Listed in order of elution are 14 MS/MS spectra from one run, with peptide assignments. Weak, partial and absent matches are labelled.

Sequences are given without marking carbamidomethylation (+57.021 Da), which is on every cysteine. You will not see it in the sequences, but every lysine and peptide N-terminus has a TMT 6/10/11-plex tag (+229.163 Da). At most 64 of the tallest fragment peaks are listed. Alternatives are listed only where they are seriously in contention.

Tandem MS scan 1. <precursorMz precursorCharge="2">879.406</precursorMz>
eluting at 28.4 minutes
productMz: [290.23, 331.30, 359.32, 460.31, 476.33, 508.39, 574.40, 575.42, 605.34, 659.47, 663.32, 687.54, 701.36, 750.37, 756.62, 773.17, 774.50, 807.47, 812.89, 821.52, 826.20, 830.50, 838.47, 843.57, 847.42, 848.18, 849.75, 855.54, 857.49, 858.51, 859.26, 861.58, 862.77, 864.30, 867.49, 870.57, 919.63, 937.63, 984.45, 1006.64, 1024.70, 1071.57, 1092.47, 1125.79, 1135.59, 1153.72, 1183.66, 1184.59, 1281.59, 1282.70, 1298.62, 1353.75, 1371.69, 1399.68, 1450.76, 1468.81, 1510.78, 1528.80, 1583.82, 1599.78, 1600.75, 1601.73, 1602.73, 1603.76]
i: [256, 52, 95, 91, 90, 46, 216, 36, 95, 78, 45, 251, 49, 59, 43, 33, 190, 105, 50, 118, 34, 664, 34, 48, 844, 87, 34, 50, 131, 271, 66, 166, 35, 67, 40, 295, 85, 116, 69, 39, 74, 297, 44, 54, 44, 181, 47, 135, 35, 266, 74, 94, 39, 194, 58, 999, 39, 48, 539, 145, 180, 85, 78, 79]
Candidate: ETNISYSQ[Deamidated]EADDR (almost certain)
Modified residues: deamidation on Q8 | Molecular formula: C69[13C]4H113N18[15N]O31 | Cleavages seen: 12 of 12 | Protein: Alkyldihydroxyacetonephosphate synthase, peroxisomal (AGPS, O00116) | Protein positions: 170-182
Interpreted peaks:
290.23 y(2)
331.30 a(1)
359.32 b(1)
460.31 b(2)
476.33 y(4)
574.40 b(3)
575.42 b(3) 13C
605.34 y(5)
659.47 a(4)
687.54 b(4)
756.62 b(5)-H2O
774.50 b(5)
821.52 y(7)
870.57 precursor-H2O++
919.63 b(6)-H2O
937.63 b(6)
984.45 y(8)
1006.64 b(7)-H2O
1024.70 b(7)
1071.57 y(9)
1135.59 b(8)-H2O
1153.72 b(8)
1184.59 y(10)
1281.59 y(11)-NH3
1282.70 b(9)
1298.62 y(11)
1353.75 b(10)
1399.68 y(12)
1450.76 b(11)-H2O
1468.81 b(11)
1583.82 b(12)

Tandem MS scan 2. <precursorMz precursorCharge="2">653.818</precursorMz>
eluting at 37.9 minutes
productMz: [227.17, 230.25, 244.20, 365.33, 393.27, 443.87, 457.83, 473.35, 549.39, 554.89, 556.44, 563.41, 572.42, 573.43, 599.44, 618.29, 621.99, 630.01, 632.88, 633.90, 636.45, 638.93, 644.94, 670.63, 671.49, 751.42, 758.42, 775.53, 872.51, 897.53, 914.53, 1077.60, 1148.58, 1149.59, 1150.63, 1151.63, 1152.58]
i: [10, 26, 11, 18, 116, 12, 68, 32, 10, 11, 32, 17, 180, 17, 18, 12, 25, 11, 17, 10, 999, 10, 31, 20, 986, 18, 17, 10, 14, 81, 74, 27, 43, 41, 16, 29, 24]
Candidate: YYDSRPGGY (almost certain)
Modified residues: only the fixed ones | Molecular formula: C57[13C]4H84N13[15N]O18 | Cleavages seen: 3 of 8 | Protein: RNA-binding protein 3 (RBM3, P98179) | Protein positions: 117-125 | Termini: one end was not made by the enzyme
Interpreted peaks:
365.33 a(1)
393.27 y(4) or b(1)
556.44 b(2)
636.45 y(6)
644.94 precursor-H2O++
671.49 b(3)
758.42 b(4)
897.53 b(5)-NH3

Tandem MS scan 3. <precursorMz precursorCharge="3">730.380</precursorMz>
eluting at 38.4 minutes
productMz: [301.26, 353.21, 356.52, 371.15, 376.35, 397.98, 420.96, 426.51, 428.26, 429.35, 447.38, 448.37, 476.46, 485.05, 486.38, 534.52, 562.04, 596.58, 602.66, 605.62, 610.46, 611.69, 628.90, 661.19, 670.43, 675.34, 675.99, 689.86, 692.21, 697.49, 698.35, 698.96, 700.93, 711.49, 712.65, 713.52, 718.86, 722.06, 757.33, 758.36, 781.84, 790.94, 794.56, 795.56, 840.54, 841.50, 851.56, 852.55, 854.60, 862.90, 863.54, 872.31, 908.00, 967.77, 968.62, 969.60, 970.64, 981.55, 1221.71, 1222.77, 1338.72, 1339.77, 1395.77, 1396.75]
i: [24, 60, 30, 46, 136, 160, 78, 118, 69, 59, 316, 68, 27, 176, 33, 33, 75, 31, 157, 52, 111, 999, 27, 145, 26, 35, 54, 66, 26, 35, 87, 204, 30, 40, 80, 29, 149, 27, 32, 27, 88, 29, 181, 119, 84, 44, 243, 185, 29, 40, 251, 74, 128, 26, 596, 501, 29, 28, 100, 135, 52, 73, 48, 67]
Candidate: AQGPQQ[Deamidated]QPGSEGPSYAK (about even) / AQGPQ[Deamidated]QQPGSEGPSYAK (about even)
Same sequence; the site is what is uncertain.
Protein: Mitochondrial import inner membrane translocase subunit TIM50 (TIMM50, Q3ZCQ8) | Protein positions: 48-64
Interpreted peaks (top candidate):
301.26 b(1)
376.35 y(1)
397.98 y(5)++
426.51 y(6)++
447.38 y(2)
448.37 y(2) 13C
485.05 b(7)++
486.38 b(3)
534.52 y(8)++
562.04 b(9)++
605.62 b(10)++
610.46 y(3)
611.69 y(10)++
661.19 b(11)-H2O++
675.34 y(11)++
697.49 y(4)
698.35 b(12)++
711.49 b(5)
794.56 y(5)
795.56 y(5) 13C
840.54 b(6)
841.50 b(6) 13C
851.56 y(6)
968.62 b(7)
1221.71 y(10)
1338.72 b(11)
1395.77 b(12)

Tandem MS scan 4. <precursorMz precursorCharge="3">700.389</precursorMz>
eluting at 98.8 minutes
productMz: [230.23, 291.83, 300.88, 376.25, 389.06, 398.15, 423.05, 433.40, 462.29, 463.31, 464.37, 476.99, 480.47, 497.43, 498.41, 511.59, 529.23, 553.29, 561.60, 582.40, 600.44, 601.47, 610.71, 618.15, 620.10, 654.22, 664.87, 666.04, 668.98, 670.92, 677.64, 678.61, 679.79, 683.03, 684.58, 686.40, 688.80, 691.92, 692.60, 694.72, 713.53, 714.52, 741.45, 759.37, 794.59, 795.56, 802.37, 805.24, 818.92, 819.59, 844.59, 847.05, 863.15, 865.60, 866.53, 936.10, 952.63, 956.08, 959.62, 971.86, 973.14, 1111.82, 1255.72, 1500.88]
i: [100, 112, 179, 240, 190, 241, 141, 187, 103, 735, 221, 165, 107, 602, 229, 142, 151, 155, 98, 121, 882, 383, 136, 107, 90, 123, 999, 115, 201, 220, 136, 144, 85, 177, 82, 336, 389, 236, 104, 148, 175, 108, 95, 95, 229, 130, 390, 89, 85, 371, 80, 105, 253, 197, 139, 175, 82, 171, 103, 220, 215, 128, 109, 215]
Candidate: PAVPTVASSTDMLHSK (almost certain)
Modified residues: only the fixed ones | Molecular formula: C86[13C]8H157N21[15N]2O28S | Cleavages seen: 10 of 15 | Protein: Cytoskeleton-associated protein 5 (CKAP5, Q14008) | Protein positions: 1966-1981
Interpreted peaks:
300.88 y(3)++
376.25 y(1)
423.05 y(5)++
463.31 y(2)
464.37 y(2) 13C
476.99 b(8)++
480.47 y(6)++
497.43 b(3)
498.41 b(3) 13C
511.59 b(9)-H2O++
582.40 y(3)-H2O
600.44 y(3)
601.47 y(3) 13C
618.15 y(9)++
694.72 precursor-H2O+++
713.53 y(4)
741.45 b(13)-H2O++
794.59 b(6)
795.56 b(6) 13C
802.37 y(13)++
818.92 b(14)++
844.59 y(5)
865.60 b(7)
866.53 b(7) 13C
952.63 b(8)
959.62 y(6)
1255.72 b(11)

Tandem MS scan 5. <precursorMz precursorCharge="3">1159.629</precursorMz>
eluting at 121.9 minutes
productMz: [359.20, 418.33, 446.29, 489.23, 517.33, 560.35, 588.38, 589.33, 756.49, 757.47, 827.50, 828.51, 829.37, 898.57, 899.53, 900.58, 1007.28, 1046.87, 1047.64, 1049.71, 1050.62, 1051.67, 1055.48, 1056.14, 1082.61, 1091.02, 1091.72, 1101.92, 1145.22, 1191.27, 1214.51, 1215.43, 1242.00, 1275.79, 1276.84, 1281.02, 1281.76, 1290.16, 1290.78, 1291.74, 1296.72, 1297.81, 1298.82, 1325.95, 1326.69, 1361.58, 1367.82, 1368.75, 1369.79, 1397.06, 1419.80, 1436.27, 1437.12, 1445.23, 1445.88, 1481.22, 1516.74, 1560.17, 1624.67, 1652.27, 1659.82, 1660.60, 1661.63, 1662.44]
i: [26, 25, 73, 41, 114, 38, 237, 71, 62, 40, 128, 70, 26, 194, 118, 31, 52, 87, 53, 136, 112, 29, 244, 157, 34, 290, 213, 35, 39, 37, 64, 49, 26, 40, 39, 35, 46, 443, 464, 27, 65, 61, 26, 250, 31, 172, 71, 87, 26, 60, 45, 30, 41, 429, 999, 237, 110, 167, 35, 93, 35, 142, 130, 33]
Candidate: ESAAPAAAPTAEAPPPSVVTRPEPQ[Deamidated]ALPSPAIR (more likely than not)
Interpreted peaks:
418.33 a(2)
446.29 b(2)
489.23 a(3)
517.33 b(3)
560.35 a(4)
588.38 b(4)
589.33 b(4) 13C
756.49 b(6)
827.50 b(7)
828.51 b(7) 13C
898.57 b(8)
899.53 b(8) 13C
1007.28 y(19)++
1046.87 y(20)-H2O++
1050.62 y(10)
1051.67 y(10) 13C
1055.48 y(20)++
1091.02 y(21)++
1191.27 y(23)++
1242.00 y(24)++
1290.16 y(25)++
1296.72 b(12)
1297.81 b(12) 13C
1325.95 y(26)++
1361.58 y(27)++
1367.82 b(13)
1397.06 y(28)++
1436.27 y(29)-H2O++
1445.23 y(29)++
1481.22 y(30)++
1516.74 y(31)++ or y(14)-NH3
1560.17 y(32)++ or b(30)++
1652.27 b(32)++

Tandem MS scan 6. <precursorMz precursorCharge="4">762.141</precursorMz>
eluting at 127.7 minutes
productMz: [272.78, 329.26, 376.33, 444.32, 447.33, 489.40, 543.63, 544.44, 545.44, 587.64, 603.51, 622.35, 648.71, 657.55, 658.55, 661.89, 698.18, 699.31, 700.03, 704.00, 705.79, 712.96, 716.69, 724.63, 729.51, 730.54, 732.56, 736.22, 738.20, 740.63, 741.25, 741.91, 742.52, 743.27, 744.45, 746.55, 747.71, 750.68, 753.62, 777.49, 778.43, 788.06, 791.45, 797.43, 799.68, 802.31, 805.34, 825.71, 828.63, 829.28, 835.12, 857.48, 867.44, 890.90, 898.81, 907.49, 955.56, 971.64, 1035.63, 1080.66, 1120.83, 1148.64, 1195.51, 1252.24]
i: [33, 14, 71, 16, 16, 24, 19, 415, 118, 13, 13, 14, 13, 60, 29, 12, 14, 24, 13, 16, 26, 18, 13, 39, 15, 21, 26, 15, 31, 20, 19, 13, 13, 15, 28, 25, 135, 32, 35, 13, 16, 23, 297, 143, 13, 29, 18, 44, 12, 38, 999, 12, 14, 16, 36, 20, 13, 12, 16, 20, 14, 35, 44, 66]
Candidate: none found

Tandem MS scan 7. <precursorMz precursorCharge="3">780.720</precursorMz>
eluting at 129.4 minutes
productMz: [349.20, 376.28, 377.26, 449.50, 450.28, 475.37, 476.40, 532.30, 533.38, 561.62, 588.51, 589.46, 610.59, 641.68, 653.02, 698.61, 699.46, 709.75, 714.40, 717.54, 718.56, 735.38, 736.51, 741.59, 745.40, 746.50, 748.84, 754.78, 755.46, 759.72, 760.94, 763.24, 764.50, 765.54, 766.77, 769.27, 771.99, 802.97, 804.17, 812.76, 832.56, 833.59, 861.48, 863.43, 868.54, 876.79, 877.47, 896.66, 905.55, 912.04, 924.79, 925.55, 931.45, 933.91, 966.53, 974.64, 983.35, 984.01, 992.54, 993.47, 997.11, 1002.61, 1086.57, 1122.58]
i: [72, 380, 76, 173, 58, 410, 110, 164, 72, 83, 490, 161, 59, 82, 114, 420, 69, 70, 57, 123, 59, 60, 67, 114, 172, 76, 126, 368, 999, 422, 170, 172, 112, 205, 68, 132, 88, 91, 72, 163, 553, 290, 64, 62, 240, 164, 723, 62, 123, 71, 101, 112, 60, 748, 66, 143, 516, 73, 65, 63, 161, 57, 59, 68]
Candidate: HMSEFMECNLN[Deamidated]ELVK (highly likely)
Modified residues: deamidation on N11 | Molecular formula: C95[13C]8H164N22[15N]2O31S3 | Cleavages seen: 11 of 14 | Protein: Proteasome subunit alpha type-1 (PSMA1, P25786) | Protein positions: 175-189
Interpreted peaks:
376.28 y(1)
377.26 y(1) 13C
475.37 y(2)
476.40 y(2) 13C
561.62 b(7)++
588.51 y(3)
589.46 y(3) 13C
610.59 y(8)++
641.68 b(8)++
698.61 b(9)++
714.40 b(4)
717.54 y(4)
718.56 y(4) 13C
754.78 b(10)++
812.76 b(11)++
832.56 y(5)
833.59 y(5) 13C
861.48 b(5)
876.79 b(12)++
983.35 b(14)++
992.54 b(6)

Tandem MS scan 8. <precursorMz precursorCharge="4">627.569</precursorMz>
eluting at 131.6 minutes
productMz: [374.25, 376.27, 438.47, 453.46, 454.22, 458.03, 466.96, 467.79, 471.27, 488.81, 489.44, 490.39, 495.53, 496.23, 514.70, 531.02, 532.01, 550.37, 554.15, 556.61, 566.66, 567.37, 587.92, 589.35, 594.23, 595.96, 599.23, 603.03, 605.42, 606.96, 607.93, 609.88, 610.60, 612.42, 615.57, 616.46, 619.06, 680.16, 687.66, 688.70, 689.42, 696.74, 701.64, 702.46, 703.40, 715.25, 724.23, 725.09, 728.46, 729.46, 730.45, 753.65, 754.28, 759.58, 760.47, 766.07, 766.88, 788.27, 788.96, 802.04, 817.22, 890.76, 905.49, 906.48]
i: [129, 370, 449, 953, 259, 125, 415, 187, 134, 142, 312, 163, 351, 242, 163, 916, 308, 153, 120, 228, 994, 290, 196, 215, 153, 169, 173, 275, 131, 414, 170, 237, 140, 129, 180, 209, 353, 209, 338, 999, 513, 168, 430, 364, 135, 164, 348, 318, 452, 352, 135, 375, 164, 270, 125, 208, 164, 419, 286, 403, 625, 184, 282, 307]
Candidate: GLGAAEFGGAAGNVEAPGETFAQR at M+1 (highly likely)
Modified residues: only the fixed ones | Molecular formula: C106[13C]4H169N30[15N]O36 | Cleavages seen: 10 of 23 | Protein: DNA-directed RNA polymerase II subunit GRINL1A, isoforms 4/5 (POLR2M, Q6EEV4) | Protein positions: 53-76
Interpreted peaks:
374.25 y(3)
599.23 b(5)
688.70 y(13)++
701.64 b(14)++
724.23 y(14)++
728.46 b(6)
759.58 y(15)++
766.07 b(15)++
788.27 y(16)++
905.49 y(8)

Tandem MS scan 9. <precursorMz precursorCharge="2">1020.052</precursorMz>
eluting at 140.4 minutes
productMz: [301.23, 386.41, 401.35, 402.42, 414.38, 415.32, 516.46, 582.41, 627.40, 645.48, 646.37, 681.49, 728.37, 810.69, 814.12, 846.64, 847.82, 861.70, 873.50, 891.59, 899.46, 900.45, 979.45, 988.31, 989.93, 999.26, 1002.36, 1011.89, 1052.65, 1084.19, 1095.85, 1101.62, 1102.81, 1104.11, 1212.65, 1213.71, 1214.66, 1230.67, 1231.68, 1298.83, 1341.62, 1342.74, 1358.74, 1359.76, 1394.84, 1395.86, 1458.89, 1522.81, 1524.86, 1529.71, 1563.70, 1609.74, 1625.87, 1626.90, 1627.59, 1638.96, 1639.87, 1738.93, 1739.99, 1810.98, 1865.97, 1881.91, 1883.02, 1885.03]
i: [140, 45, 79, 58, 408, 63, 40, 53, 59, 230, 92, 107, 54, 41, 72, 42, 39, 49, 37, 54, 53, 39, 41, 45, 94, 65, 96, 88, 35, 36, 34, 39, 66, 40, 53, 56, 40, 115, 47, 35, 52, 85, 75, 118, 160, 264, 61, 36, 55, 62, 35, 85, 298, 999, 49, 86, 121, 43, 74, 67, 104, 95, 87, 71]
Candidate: ALPAVQQ[Deamidated]NNLDEDLIR (less likely) / ALPAVQQN[Deamidated]NLDEDLIR (less likely) / ALPAVQ[Deamidated]QNNLDEDLIR (less likely) / ALPAVQQNN[Deamidated]LDEDLIR (less likely)
Same sequence; the site is what is uncertain.
Protein: Ubiquitin-like modifier-activating enzyme 1 (UBA1, P22314) | Protein positions: 369-384
Interpreted peaks (top candidate):
301.23 b(1)
386.41 a(2)
401.35 y(3)
414.38 b(2)
415.32 b(2) 13C
516.46 y(4)
582.41 b(4)
627.40 y(5)-H2O
645.48 y(5)
646.37 y(5) 13C
681.49 b(5)
873.50 y(7)
1011.89 precursor-NH3++
1052.65 b(8)
1101.62 y(9)
1212.65 y(10)-H2O
1213.71 y(10)-NH3
1214.66 y(10)-NH3 13C
1230.67 y(10)
1231.68 y(10) 13C
1341.62 y(11)-NH3
1358.74 y(11)
1394.84 b(11)
1625.87 y(14)
1638.96 b(13)
1738.93 y(15)

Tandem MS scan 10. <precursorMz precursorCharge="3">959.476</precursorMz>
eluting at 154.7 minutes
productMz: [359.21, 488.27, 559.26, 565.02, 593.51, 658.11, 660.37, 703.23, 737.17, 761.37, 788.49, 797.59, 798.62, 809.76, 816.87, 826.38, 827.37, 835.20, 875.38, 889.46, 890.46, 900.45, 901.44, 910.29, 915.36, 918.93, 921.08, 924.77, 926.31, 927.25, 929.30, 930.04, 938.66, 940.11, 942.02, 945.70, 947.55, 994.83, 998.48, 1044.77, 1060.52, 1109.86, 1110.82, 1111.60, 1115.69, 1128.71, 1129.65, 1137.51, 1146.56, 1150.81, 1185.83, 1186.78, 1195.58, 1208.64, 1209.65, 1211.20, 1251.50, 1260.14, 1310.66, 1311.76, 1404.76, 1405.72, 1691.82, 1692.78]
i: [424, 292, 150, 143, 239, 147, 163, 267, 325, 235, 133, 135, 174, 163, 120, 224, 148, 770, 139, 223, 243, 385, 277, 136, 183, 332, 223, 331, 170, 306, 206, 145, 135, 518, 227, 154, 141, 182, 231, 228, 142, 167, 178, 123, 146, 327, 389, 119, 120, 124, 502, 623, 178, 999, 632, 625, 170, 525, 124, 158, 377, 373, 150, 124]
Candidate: CLS[Phospho]QSLPLPVSAEGPAAQTTAEPSR (more likely than not) / CLSQS[Phospho]LPLPVSAEGPAAQTTAEPSR (less likely)
Same sequence; the site is what is uncertain.
Protein: PAS domain-containing serine/threonine-protein kinase (PASK, Q96RG2) | Protein positions: 15-39
Interpreted peaks (top candidate):
359.21 y(3)
488.27 y(4)
559.26 y(5)
565.02 y(11)++
593.51 y(12)++
658.11 y(13)++
660.37 y(6)
737.17 y(15)++
761.37 y(7)
797.59 b(13)-H3PO4++
835.20 y(17)++
875.38 b(14)++
889.46 y(8)
900.45 b(6)-H3PO4
901.44 b(6)-H3PO4 13C
910.29 b(16)-H3PO4++
927.25 precursor-H3PO4+++
940.11 y(19)++
945.70 b(17)-H3PO4++
994.83 b(17)++
998.48 b(6)
1110.82 b(20)-H3PO4++
1128.71 y(11)
1150.81 b(20)-H2O++
1195.58 b(21)++ or y(24)-H3PO4++
1208.64 b(8)
1209.65 b(8) 13C
1404.76 b(10)
1405.72 b(10) 13C
1691.82 b(13)
1692.78 b(13) 13C

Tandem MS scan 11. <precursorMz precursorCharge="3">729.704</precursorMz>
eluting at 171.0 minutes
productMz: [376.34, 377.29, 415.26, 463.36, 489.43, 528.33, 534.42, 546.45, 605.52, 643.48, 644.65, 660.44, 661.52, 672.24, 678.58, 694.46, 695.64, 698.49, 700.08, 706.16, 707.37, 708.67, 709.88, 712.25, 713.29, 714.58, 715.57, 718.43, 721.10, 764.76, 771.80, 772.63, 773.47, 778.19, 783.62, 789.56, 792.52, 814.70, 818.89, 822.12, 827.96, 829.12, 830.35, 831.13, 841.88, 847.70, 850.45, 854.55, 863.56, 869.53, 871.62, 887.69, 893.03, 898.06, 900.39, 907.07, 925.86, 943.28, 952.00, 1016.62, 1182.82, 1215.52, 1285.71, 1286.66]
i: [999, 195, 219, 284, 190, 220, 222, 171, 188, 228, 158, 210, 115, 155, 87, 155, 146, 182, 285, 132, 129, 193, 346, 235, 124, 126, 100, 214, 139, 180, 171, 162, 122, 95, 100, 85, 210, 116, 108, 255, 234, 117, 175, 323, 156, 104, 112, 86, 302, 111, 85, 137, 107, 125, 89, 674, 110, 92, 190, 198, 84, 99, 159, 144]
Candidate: GEPGLEGDSGPM[Oxidation]GPDGLK (less likely) / LAEGDGEAGAGGAASQ[Ammonia-loss]EQK (less likely) / LAEGDGEAGAGGAASQEQ[Ammonia-loss]K (less likely)
Interpreted peaks (top candidate):
376.34 y(1)
377.29 y(1) 13C
489.43 y(2)
528.33 y(3)-H2O
546.45 y(3)
869.53 b(7)

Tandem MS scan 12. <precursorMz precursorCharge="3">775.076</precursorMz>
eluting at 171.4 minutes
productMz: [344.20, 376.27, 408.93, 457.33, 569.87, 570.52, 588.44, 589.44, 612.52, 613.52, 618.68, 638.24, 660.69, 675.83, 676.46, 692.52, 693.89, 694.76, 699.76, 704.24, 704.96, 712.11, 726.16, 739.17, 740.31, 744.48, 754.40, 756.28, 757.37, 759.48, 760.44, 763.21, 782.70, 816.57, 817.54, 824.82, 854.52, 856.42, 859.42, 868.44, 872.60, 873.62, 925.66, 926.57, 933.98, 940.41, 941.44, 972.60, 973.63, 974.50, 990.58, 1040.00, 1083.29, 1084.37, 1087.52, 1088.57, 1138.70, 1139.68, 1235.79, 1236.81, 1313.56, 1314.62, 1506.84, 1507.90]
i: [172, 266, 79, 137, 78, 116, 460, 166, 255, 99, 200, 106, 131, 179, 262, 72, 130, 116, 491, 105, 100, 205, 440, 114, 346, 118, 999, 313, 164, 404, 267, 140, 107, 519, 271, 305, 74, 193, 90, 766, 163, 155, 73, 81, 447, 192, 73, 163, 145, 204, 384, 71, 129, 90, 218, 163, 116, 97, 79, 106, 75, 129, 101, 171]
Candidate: LTDEQGEGSQ[Deamidated]PFEGLEK (less likely) / LTDEQGEGSQPFEGLEK at M+1 (less likely)
The 1 Da shift has two readings: isotope or deamidation.
Interpreted peaks (top candidate):
376.27 y(1)
408.93 b(5)++
618.68 y(3)
675.83 y(4)
726.16 y(11)++
754.40 y(12)++
816.57 b(5)
817.54 b(5) 13C
824.82 b(13)++
1507.90 y(12)

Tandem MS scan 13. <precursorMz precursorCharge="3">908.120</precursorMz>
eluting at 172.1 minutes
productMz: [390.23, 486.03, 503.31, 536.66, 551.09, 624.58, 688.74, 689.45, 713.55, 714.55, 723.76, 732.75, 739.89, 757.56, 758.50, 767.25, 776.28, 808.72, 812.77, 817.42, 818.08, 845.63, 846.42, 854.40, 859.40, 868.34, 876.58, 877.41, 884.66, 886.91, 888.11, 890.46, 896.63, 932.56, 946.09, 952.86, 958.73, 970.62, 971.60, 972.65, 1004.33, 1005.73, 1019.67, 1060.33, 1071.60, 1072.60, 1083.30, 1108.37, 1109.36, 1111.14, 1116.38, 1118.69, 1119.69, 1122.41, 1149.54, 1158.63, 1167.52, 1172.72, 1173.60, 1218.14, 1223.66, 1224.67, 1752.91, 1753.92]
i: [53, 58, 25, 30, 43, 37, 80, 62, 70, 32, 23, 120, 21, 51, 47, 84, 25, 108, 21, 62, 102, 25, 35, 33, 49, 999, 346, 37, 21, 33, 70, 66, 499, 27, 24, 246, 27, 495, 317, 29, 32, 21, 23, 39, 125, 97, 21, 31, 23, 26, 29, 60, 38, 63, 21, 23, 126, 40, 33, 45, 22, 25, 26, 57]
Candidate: IEESPFSVEESSTTPCPLLTGGR (highly likely)
Modified residues: only the fixed ones | Molecular formula: C114[13C]4H189N28[15N]O42S | Cleavages seen: 10 of 22 | Protein: Splicing factor, suppressor of white-apricot homolog (SFSWAP, Q12872) | Protein positions: 706-728
Interpreted peaks:
390.23 y(4)
486.03 y(9)++
503.31 y(5)
713.55 y(7)
714.55 y(7) 13C
732.75 b(11)++
757.56 a(5)
767.25 b(12)-H2O++
868.34 b(14)-H2O++
876.58 b(14)++
932.56 b(6)
970.62 y(9)
971.60 y(9) 13C
1005.73 b(16)++
1019.67 b(7)
1071.60 y(10)
1072.60 y(10) 13C
1118.69 b(8)
1119.69 b(8) 13C
1167.52 b(19)++
1172.72 y(11)
1173.60 y(11) 13C
1752.91 b(14)

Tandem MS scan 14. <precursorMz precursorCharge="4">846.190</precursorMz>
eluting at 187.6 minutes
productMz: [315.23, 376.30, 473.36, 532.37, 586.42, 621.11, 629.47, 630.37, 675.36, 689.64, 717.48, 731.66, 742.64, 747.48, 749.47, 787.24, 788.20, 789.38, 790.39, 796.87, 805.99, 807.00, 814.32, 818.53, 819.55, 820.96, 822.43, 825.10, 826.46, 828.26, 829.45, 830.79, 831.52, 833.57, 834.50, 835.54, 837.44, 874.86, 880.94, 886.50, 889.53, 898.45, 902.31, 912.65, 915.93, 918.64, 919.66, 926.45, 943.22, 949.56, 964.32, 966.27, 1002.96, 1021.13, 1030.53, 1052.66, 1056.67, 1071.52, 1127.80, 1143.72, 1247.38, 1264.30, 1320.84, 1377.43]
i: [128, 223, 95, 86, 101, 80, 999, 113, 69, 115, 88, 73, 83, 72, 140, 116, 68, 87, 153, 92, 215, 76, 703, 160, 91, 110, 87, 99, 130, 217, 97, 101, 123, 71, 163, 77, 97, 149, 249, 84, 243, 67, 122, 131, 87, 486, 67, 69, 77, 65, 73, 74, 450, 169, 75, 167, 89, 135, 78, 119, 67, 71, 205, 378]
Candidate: SSVGETVYGGSDELSDDITQQ[Deamidated]QLLPGVK (less likely) / SSVGETVYGGSDELSDDITQQQ[Deamidated]LLPGVK (less likely) / SSVGETVYGGSDELSDDITQ[Deamidated]QQLLPGVK (less likely)
Same sequence; the site is what is uncertain.
Protein: Transcription elongation factor SPT5 (SUPT5H, O00267) | Protein positions: 148-175
Interpreted peaks (top candidate):
315.23 y(4)++
376.30 y(1)
532.37 y(3)
621.11 y(9)++
629.47 y(4)
630.37 y(4) 13C
742.64 y(5)
790.39 b(6)
805.99 b(14)++
886.50 y(14)++
889.53 b(7)
943.22 y(15)++
1021.13 b(18)++
1052.66 b(8)
1071.52 b(19)++
1247.38 y(21)++
1264.30 b(22)++
1320.84 b(23)++
1377.43 b(24)++

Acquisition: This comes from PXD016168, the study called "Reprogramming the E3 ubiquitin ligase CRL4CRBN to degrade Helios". The biological material was derived from Homo sapiens. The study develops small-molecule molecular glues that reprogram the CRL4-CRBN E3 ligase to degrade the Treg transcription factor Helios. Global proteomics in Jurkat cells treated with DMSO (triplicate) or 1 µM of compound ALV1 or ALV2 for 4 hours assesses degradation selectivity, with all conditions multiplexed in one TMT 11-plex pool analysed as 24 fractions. The sample: run type: fraction series; strain: Jurkat; material: cells; health: T-cell acute lymphoblastic leukemia cell line; time: 4 hours; tmt channels: vehicle (DMSO) x3, ALV1 1 µM, ALV2 1 µM; fraction: 21. Peptides were generated by digestion with trypsin. Recorded with CID fragmentation (instrument: Orbitrap Fusion Lumos). Low-resolution MS/MS; allow 0.5 m/z on fragment masses.